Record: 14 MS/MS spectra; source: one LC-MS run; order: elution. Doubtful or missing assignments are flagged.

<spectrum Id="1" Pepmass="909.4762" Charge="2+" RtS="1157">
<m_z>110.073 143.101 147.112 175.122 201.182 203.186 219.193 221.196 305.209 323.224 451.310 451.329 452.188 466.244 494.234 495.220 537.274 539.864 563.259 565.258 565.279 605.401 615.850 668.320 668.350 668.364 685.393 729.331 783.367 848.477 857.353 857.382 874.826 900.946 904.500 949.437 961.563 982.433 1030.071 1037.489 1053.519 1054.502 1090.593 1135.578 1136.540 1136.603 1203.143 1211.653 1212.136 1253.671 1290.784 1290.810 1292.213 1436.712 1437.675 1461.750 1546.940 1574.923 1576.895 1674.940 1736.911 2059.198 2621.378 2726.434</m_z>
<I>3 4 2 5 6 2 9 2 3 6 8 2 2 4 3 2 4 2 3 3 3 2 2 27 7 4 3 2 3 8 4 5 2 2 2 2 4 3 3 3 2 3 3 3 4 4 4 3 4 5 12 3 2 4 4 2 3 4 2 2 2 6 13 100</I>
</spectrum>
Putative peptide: LAGDHAYEIYSFK[+304.2054]
Match confidence: 90%
Runners-up: -
Calculated mass: 1816.9303 Da; Precursor neutral mass: 1816.938 Da
Fragment assignments: imm. H at 110.073, tag ion at 305.209, y1 at 451.310, b5 at 494.234, a6 at 537.274, b6 at 565.279, y4 at 848.477, b8 at 857.382, prec-NH3++ at 900.946, y5 at 961.563, y6 at 1090.593, y7 at 1253.671, y9 at 1461.750

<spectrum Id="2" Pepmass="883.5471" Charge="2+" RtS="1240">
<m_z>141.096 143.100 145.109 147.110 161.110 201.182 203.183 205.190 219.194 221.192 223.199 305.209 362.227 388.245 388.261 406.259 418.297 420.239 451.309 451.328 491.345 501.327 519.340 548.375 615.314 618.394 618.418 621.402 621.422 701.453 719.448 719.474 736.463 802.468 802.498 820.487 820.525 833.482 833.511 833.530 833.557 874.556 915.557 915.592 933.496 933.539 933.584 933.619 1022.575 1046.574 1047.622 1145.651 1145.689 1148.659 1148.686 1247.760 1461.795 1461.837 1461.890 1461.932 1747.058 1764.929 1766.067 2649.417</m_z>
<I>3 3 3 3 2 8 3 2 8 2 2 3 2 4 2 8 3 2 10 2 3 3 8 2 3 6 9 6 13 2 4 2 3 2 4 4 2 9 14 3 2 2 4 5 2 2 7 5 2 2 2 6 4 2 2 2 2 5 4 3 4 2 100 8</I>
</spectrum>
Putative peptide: [+304.2054]-TIVTTLPN[+0.9840]GIK[+304.2054]
Match confidence: 99%
Runners-up: -
Calculated mass: 1765.0811 Da; Protein's organism: Arachis hypogaea; Precursor neutral mass: 1765.080 Da
Fragment assignments: b1 at 406.259, a2 at 491.345, b2-H2O at 501.327, b2 at 519.340, b3 at 618.418, y3 at 621.422, b4-H2O at 701.453, b4 at 719.448, y4 at 736.463, b5-H2O at 802.498, y5 at 833.511, prec-H2O++ at 874.556, b6-H2O at 915.592, b6 at 933.584, y7 at 1047.622, b8 at 1145.689, y8 at 1148.686, y9 at 1247.760

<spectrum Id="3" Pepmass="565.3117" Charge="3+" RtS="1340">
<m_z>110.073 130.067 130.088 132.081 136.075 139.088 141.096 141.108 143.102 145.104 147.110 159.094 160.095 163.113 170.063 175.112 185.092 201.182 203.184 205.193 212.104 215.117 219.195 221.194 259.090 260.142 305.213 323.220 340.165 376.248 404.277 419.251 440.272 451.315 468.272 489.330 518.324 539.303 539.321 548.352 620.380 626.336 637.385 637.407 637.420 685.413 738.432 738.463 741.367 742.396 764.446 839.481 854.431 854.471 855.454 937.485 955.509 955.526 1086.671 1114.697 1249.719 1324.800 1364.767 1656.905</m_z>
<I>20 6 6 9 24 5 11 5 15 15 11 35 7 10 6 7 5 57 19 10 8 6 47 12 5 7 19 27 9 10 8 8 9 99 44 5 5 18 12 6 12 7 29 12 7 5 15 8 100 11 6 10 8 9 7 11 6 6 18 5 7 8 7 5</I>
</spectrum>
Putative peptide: [+304.2054]-YASDITTWK[+304.2054] via the M+1 peak
Match confidence: 99%
Runners-up: -
Calculated mass: 1691.9344 Da; Precursor neutral mass: 1692.913 Da (M+1 peak)
Fragment assignments: imm. Y at 136.075, imm. W at 159.094, imm. W M+1 at 160.095, tag ion at 305.213, a1 at 440.272, y1 at 451.315, b1 at 468.272, b2 at 539.321, y2-NH3 at 620.380, b3 at 626.336, y2 at 637.407, y3 at 738.432, b4 at 741.367, y4 at 839.481, b5 at 854.471, b6-H2O at 937.485, b6 at 955.509

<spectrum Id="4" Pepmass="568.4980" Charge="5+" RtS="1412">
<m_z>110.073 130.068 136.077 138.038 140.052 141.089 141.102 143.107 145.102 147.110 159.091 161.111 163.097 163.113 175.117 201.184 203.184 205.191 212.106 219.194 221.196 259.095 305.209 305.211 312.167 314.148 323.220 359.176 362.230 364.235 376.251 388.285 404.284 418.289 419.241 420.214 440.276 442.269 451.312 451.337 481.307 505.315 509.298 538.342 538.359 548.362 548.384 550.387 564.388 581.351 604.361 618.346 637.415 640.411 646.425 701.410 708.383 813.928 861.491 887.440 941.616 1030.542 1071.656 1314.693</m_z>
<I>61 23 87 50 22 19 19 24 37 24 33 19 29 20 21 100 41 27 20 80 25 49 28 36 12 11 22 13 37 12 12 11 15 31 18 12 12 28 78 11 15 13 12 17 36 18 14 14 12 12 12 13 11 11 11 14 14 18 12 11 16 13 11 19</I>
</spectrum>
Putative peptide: [+304.2054]-GFK[+304.2054]EEDTPNFAGSFYSK[+304.2054] via the M+2 peak
Match confidence: 90%
Runners-up: [+304.2054]-GFK[+304.2054]EEDTPN[+0.9840]FAGSFYSK[+304.2054] via the M+1 peak (confidence 10%)
The 1 Da shift has two readings: isotope or deamidation.
Calculated mass: 2835.4847 Da; Precursor neutral mass: 2837.454 Da (M+2 peak)
Fragment assignments (first sequence): imm. Y at 136.077, tag ion at 305.209, b1 at 362.230, y1 at 451.312, a2 at 481.307, b2 at 509.298, y2 at 538.342, y3 at 701.410, b7++ at 708.383, b9++ at 813.928, b3 at 941.616, b6 at 1314.693

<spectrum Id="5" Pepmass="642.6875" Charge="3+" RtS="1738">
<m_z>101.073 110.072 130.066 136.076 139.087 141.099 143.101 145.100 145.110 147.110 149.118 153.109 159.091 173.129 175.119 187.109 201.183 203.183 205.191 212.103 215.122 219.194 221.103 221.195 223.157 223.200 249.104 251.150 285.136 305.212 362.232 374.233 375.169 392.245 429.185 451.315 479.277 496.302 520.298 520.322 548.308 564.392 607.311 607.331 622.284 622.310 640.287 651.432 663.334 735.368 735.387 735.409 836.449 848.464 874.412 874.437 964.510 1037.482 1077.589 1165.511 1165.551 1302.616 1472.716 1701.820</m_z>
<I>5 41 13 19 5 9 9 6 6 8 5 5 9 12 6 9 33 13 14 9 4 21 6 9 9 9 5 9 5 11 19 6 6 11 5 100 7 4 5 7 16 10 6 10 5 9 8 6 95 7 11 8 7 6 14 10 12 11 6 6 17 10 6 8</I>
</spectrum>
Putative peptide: [+304.2054]-SSQQLLQTLHFYR via the M+1 peak
Match confidence: 90%
Runners-up: -
Calculated mass: 1924.0473 Da; Protein's organism: Arachis hypogaea; Precursor neutral mass: 1925.041 Da (M+1 peak)
Fragment assignments: imm. H at 110.072, imm. Y at 136.076, y1 at 175.119, tag ion at 305.212, b1 at 392.245, b2 at 479.277, b3 at 607.331, y4 at 622.310, b4 at 735.387, y6 at 836.449, b5 at 848.464, y7 at 964.510, y8 at 1077.589

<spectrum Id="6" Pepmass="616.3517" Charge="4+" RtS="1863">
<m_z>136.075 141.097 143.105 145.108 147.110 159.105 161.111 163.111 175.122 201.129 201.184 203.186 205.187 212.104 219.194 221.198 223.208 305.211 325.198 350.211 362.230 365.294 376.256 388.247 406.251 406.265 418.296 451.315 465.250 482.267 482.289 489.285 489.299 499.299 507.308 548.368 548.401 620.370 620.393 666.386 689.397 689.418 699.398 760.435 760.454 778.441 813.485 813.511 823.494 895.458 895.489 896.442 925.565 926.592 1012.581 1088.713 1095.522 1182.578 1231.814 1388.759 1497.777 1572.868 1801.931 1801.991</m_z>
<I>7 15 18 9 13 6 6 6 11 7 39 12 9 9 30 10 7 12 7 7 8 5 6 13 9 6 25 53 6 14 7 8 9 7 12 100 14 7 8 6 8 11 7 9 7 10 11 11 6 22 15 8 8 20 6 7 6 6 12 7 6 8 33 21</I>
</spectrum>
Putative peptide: [+304.2054]-TTLSAEPIRDLANDLPK[+304.2054]
Match confidence: 99%
Runners-up: -
Calculated mass: 2461.4002 Da; Precursor neutral mass: 2461.378 Da
Fragment assignments: tag ion at 305.211, b1 at 406.265, y1 at 451.315, int. PIRD at 482.267, b2-H2O at 489.299, b2 at 507.308, y2 at 548.368, b3 at 620.393, int. PIRDLA at 666.386, b4-H2O at 689.418, b5-H2O at 760.454, b12-NH3++ at 778.441, b10 at 1388.759, b12 at 1572.868, b14 at 1801.931

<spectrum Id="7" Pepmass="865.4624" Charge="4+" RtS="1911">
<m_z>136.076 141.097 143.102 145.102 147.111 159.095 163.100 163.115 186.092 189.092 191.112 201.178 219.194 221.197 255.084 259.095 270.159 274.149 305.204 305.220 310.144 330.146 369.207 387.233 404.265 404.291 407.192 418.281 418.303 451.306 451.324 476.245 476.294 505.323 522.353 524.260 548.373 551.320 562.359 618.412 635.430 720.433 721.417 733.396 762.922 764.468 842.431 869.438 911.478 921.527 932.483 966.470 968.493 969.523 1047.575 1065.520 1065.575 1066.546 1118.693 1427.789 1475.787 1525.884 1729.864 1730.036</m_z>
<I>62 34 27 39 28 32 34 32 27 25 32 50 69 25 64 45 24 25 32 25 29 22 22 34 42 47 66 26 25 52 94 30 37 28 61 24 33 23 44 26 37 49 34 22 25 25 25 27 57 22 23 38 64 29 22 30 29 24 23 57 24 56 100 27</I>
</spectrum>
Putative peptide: [+304.2054]-VTGFSDGPPPPSYNNVPPPDPSGIELAK[+304.2054] via the M+1 peak
Match confidence: 65%
Runners-up: [+304.2054]-VTGFSDGPPPPSYN[+0.9840]NVPPPDPSGIELAK[+304.2054] (confidence 10%); [+304.2054]-VTGFSDGPPPPSYNN[+0.9840]VPPPDPSGIELAK[+304.2054] (confidence 10%)
The 1 Da shift has two readings: isotope or deamidation.
Precursor neutral mass: 3457.820 Da (M+1 peak)
Fragment assignments (first sequence): imm. Y at 136.076, int. PPPD at 407.192, y1 at 451.324, int. PPPPS at 476.245, b2 at 505.323, y2 at 522.353, y8-NH3++ at 551.320, b3 at 562.359, y3-NH3 at 618.412, y3 at 635.430, y12++ at 762.922, y4 at 764.468, b6 at 911.478, b7 at 968.493, y8 at 1118.693, y11 at 1427.789

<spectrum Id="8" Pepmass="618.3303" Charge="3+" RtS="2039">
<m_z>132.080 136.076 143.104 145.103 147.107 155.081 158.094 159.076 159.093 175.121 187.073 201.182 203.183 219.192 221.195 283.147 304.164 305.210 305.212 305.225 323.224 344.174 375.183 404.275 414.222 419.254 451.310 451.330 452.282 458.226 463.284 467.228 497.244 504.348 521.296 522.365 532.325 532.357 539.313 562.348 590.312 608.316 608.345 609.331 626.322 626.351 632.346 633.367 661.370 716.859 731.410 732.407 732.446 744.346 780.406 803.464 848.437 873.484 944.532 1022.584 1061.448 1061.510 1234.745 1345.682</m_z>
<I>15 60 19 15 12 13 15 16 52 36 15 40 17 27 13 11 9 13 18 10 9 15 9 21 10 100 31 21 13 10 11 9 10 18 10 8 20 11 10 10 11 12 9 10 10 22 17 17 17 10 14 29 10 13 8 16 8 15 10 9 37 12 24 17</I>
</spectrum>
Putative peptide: [+304.2054]-FSSPGQAAAVSALWR via the M+1 peak
Match confidence: 75%
Runners-up: [+304.2054]-FSSPGQ[+0.9840]AAAVSALWR (confidence 25%)
The 1 Da shift has two readings: isotope or deamidation.
Precursor neutral mass: 1851.969 Da (M+1 peak)
Fragment assignments (first sequence): y1-NH3 at 158.094, imm. W at 159.093, y1 at 175.121, tag ion at 305.212, y2-NH3 at 344.174, b1 at 452.282, b2-H2O at 521.296, b2 at 539.313, b3-H2O at 608.345, b3 at 626.351, y5 at 632.346, y6 at 731.410, y6 M+1 at 732.407, b5 at 780.406, y8 at 873.484, y9 at 944.532

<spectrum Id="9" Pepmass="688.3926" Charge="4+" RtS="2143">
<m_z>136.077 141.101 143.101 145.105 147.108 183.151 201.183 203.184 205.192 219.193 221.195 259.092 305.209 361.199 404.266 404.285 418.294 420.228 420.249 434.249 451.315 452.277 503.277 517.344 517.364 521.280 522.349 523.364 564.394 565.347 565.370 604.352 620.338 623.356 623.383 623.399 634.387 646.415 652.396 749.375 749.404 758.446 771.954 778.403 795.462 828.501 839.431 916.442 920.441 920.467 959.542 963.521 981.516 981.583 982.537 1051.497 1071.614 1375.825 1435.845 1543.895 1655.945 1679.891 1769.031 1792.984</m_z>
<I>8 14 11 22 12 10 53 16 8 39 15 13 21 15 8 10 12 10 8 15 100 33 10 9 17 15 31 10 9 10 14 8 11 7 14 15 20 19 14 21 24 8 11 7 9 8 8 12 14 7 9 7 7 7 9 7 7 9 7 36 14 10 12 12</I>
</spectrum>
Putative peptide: [+304.2054]-FLSLTDK[+304.2054]EILGEGDTAK[+304.2054] via the M+1 peak
Match confidence: 99%
Runners-up: -
Calculated mass: 2748.5677 Da; Precursor neutral mass: 2749.541 Da (M+1 peak)
Fragment assignments: y4-NH3++ at 361.199, y1 at 451.315, b1 at 452.277, y2 at 522.349, b2 at 565.370, y9++ at 604.352, y3 at 623.399, b3-H2O at 634.387, b3 at 652.396, b8++ at 771.954, y5 at 795.462, b9++ at 828.501, y7-H2O at 963.521, y7 at 981.516, y11 at 1769.031

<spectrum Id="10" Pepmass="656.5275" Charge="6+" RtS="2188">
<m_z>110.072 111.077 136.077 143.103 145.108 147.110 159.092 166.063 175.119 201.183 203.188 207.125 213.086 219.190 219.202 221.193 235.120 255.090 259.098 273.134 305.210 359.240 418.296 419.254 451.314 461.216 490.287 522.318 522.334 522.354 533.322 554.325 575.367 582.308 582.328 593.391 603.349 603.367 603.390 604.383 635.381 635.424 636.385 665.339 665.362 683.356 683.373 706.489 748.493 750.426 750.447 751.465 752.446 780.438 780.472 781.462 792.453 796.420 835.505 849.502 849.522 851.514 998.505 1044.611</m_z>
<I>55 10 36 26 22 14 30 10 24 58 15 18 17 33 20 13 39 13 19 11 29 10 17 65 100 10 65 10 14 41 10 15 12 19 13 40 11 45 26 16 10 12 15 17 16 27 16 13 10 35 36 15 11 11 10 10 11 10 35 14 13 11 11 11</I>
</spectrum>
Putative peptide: [+304.2054]-GGYTISDNSTGNK[+304.2054]PDVILIGTGSELEIAAK[+304.2054] via the M+1 peak
Match confidence: 35%
Runners-up: [+304.2054]-GGYTISDN[+0.9840]STGNK[+304.2054]PDVILIGTGSELEIAAK[+304.2054] (confidence 30%); [+304.2054]-GGYTISDNSTGN[+0.9840]K[+304.2054]PDVILIGTGSELEIAAK[+304.2054] (confidence 20%)
The 1 Da shift has two readings: isotope or deamidation.
Precursor neutral mass: 3933.121 Da (M+1 peak)
Fragment assignments (first sequence): imm. Y at 136.077, tag ion at 305.210, b2 at 419.254, y1 at 451.314, y2 at 522.354, a3 at 554.325, b3 at 582.328, y3 at 593.391, b4-H2O at 665.362, b4 at 683.373, y4 at 706.489, y5 at 835.505, y14-NH3++ at 851.514, b7 at 998.505

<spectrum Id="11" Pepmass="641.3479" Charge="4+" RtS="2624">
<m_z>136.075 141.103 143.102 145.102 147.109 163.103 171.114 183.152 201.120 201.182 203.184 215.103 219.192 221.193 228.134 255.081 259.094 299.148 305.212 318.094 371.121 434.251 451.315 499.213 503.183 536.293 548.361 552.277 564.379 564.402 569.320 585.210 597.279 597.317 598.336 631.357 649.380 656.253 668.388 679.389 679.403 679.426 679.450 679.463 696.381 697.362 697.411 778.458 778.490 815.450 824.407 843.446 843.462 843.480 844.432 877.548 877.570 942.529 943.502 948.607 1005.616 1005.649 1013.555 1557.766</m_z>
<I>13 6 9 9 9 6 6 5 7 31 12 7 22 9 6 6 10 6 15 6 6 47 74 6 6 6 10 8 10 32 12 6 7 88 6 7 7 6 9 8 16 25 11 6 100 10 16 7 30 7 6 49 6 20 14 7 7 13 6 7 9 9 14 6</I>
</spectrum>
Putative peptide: [+304.2054]-EYVFVANSDN[+0.9840]LGAVVDLK[+304.2054]
Match confidence: 40%
Runners-up: [+304.2054]-EYVFVAN[+0.9840]SDNLGAVVDLK[+304.2054] (confidence 30%); [+304.2054]-EYVFVANSDNLGAVVDLK[+304.2054] via the M+1 peak (confidence 25%)
Precursor neutral mass: 2561.362 Da
Fragment assignments (first sequence): imm. Y at 136.075, int. VA at 171.114, int. VD at 215.103, int. GAV at 228.134, tag ion at 305.212, int. SDN[+0.9840] at 318.094, b1 at 434.251, y1 at 451.315, y2 at 564.402, a2 at 569.320, b2 at 597.317, a3 at 668.388, y3 at 679.426, b3 at 696.381, y4 at 778.490, b4 at 843.462, y5 at 877.570, b5 at 942.529, y6 at 948.607, y7 at 1005.616, b6 at 1013.555, b11 at 1557.766

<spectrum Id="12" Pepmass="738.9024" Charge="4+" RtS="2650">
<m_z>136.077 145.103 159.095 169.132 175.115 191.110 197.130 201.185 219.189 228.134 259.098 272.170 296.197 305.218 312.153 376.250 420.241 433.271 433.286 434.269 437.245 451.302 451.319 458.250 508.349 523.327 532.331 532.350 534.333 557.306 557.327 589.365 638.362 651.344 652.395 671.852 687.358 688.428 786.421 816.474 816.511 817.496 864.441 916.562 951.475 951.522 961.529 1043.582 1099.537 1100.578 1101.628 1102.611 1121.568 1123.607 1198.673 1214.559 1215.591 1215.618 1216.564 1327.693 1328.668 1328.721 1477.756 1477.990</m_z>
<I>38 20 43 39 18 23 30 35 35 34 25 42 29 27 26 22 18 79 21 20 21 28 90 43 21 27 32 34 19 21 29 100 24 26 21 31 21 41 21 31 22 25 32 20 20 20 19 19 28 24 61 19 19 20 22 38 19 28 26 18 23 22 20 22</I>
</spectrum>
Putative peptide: [+304.2054]-QVGVQVADPVVQVLN[+0.9840]GQEVEVWPR via the M+2 peak
Match confidence: 85%
Runners-up: something else (confidence 15%)
Calculated mass: 2949.5867 Da; Precursor neutral mass: 2951.580 Da (M+2 peak)
Fragment assignments: y2 at 272.170, int. PVV at 296.197, int. DPV at 312.153, b1 at 433.271, y3 at 458.250, int. PVVQV at 523.327, b2 at 532.331, y4 at 557.327, b3 at 589.365, b4 at 688.428, b5 at 816.474, y9 at 1099.537, b8 at 1101.628, b9 at 1198.673, y10 at 1214.559

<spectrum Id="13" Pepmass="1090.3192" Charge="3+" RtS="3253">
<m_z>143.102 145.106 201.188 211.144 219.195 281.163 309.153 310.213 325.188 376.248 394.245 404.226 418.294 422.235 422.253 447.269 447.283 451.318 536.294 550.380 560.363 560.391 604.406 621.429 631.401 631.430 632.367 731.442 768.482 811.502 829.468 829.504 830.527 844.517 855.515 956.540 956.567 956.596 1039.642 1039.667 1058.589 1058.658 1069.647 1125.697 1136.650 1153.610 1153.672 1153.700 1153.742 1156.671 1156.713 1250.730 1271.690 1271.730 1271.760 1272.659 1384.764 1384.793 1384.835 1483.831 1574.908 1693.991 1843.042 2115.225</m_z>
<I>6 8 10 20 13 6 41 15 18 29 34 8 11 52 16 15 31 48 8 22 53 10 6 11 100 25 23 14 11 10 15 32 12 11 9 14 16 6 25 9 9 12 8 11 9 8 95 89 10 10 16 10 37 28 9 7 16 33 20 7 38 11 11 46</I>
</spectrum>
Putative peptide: [+304.2054]-AALAPTPLNPPNLPLVLN[+0.9840]SITSFAVK[+304.2054] via the M+1 peak
Match confidence: 90%
Runners-up: -
Calculated mass: 3266.9104 Da; Protein's organism: Arachis hypogaea; Precursor neutral mass: 3267.936 Da (M+1 peak)
Fragment assignments: int. PL at 211.144, int. NPP at 309.153, int. PLV at 310.213, b1 at 376.248, int. PLNP at 422.235, b2 at 447.283, y1 at 451.318, y2 at 550.380, b3 at 560.363, y3-NH3 at 604.406, y3 at 621.429, b4 at 631.401, y4 at 768.482, b6-H2O at 811.502, b6 at 829.504, y5 at 855.515, y6 at 956.567, b8 at 1039.642, y7 at 1069.647, b9-NH3 at 1136.650, b9 at 1153.700, y8 at 1156.671, b10 at 1250.730, y9 at 1271.730, y10 at 1384.793, y11 at 1483.831, b13 at 1574.908, y13 at 1693.991, y17 at 2115.225

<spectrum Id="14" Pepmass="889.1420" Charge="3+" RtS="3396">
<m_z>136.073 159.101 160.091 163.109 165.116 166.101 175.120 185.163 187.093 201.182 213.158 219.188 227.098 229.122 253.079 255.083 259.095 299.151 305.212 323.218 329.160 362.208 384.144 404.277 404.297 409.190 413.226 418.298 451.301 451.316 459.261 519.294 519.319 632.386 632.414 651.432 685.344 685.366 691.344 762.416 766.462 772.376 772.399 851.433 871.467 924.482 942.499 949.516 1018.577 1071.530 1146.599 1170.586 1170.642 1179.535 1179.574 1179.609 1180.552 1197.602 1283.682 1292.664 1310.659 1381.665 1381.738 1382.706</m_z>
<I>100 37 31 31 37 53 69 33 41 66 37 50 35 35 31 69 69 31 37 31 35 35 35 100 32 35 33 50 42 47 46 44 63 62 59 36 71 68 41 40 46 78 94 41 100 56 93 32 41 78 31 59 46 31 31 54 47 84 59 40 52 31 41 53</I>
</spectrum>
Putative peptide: [+304.2054]-VDLYEN[+0.9840]GTIAIVEAVSPELGNR via the M+1 peak
Match confidence: 90%
Runners-up: -
Calculated mass: 2663.3961 Da; Protein's organism: Arachis hypogaea; Precursor neutral mass: 2664.404 Da (M+1 peak)
Fragment assignments: imm. Y at 136.073, y1 at 175.120, tag ion at 305.212, y3-NH3 at 329.160, b1 at 404.277, y4 at 459.261, b3 at 632.386, y6 at 685.366, y7 at 772.399, y8 at 871.467, b5 at 924.482, y9 at 942.499, y10 at 1071.530, y11 at 1170.586, b8-H2O at 1179.574, b8-NH3 at 1180.552, b8 at 1197.602, y12 at 1283.682, b9-H2O at 1292.664, b9 at 1310.659, b10 at 1381.738

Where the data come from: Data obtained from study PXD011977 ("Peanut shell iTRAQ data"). Derived from Arachis hypogaea. Experimental condition: run type: fraction series; material: shell; extract: high-pH reversed-phase peptide fraction; itraq channels: mixed treatment conditions. The protease here was trypsin. Mass spectrometer used: TripleTOF 5600.